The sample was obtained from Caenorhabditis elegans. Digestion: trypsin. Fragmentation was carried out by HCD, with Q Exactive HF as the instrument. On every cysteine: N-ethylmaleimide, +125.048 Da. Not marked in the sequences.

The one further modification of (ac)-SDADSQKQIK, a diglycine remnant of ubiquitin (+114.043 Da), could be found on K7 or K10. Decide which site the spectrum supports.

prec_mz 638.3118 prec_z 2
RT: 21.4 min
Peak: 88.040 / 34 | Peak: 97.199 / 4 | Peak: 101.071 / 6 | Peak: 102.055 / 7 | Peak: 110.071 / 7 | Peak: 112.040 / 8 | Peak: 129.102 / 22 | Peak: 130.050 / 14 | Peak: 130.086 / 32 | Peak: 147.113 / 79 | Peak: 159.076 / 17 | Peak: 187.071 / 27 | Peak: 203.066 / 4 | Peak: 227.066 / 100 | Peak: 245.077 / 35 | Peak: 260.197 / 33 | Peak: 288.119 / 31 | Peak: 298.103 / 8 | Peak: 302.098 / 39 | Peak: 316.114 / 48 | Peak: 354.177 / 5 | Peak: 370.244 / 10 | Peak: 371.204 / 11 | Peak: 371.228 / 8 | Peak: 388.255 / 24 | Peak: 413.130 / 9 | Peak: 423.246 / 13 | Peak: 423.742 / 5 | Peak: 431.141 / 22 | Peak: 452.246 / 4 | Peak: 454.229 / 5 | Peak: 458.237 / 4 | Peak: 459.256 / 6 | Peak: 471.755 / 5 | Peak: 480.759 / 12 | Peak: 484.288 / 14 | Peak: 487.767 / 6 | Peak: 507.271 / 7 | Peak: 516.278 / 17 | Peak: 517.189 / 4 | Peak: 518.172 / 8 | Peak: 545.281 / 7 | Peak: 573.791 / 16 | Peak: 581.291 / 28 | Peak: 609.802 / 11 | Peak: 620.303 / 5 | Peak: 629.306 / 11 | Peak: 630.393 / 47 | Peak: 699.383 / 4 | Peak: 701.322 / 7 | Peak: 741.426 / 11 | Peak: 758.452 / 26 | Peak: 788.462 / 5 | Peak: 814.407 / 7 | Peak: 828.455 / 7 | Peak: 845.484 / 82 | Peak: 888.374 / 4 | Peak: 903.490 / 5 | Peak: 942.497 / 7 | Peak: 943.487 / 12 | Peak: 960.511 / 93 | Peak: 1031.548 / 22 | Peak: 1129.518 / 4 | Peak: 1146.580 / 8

(ac)-SDADSQK(gg)QIK, with K7 as the site. Evidence: y1 at 147.113, y2 at 260.197 and y3 at 388.255. Fits K7. Does not fit K10.

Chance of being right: 0.99
Peak annotations: 88.040 D immonium, 101.071 Q immonium, 102.055 a1, 129.102 y1-H2O, 130.050 b1, 130.086 y1-NH3, 147.113 y1, 159.076 int. DA-CO, 187.071 int. DA, 203.066 int. DS, 227.066 b2-H2O, 245.077 b2, 260.197 y2, 288.119 a3, 298.103 b3-H2O, 302.098 int. DAD, 316.114 b3, 370.244 y3-H2O, 371.204 int. QK(gg), 371.228 y3-NH3, 388.255 y3, 413.130 b4-H2O, 423.246 y6 2+, 431.141 b4, 458.237 int. SQK(gg), 471.755 y7-H2O 2+, 480.759 y7 2+, 484.288 int. K(gg)QI, 507.271 y8-H2O 2+, 516.278 y8 2+, 518.172 b5, 573.791 y9 2+, 629.306 parent-H2O 2+, 630.393 y4, 741.426 y5-NH3, 758.452 y5, 828.455 y6-NH3, 845.484 y6, 888.374 b7, 942.497 y7-H2O, 943.487 y7-NH3, 960.511 y7, 1031.548 y8, 1129.518 b9, 1146.580 y9